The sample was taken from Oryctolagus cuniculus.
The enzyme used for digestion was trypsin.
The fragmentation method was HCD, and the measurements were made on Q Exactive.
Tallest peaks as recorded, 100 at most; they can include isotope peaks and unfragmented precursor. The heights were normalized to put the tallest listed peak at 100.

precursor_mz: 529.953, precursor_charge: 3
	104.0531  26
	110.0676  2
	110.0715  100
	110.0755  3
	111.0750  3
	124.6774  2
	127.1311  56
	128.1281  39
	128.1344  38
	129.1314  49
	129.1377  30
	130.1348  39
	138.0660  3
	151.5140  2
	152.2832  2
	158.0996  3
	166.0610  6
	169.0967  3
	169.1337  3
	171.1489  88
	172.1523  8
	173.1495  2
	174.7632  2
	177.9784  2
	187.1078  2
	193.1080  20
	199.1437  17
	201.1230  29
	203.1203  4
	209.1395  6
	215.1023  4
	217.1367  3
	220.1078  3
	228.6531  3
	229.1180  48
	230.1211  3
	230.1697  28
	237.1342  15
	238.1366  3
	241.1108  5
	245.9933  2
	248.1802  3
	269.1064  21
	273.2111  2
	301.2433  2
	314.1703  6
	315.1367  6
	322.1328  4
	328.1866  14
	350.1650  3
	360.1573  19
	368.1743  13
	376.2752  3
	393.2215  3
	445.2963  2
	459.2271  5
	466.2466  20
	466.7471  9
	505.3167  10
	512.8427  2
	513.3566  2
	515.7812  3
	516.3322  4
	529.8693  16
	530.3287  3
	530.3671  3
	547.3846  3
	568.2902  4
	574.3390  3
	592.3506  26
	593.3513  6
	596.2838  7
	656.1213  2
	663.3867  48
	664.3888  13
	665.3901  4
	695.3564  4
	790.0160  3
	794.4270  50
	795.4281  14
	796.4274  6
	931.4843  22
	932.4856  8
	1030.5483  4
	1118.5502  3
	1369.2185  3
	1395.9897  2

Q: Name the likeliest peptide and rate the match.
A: VVDLMVHMASK(tmt)E
Assignment confidence: 99%

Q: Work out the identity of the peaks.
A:
m/z 104.0531: immonium M
m/z 110.0715: immonium H
m/z 111.0750: immonium H isotope
m/z 127.1311: reporter
m/z 128.1281: reporter
m/z 128.1344: reporter
m/z 129.1314: reporter
m/z 129.1377: reporter
m/z 130.1348: reporter
m/z 171.1489: a2
m/z 172.1523: a2 isotope
m/z 187.1078: internal VD-CO
m/z 199.1437: b2
m/z 201.1230: internal DL-CO
m/z 209.1395: internal VH-CO
m/z 215.1023: internal VD
m/z 229.1180: internal DL
m/z 230.1211: internal DL isotope
m/z 230.1697: cleaved tag
m/z 237.1342: internal VH
m/z 238.1366: internal VH isotope
m/z 241.1108: internal HM-CO
m/z 269.1064: internal HM
m/z 314.1703: b3
m/z 328.1866: internal VDL
m/z 360.1573: internal DLM
m/z 368.1743: internal MVH
m/z 445.2963: internal SK(tmt)
m/z 459.2271: internal VDLM
m/z 466.2466: y6++
m/z 466.7471: y6++ isotope
m/z 505.3167: y2
m/z 515.7812: y7++
m/z 516.3322: internal ASK(tmt)
m/z 574.3390: y3-H2O
m/z 592.3506: y3
m/z 593.3513: y3 isotope
m/z 663.3867: y4
m/z 664.3888: y4 isotope
m/z 665.3901: y4 2nd isotope
m/z 695.3564: y10++
m/z 794.4270: b7
m/z 795.4281: b7 isotope
m/z 796.4274: b7 2nd isotope
m/z 931.4843: y6
m/z 932.4856: y6 isotope
m/z 1030.5483: y7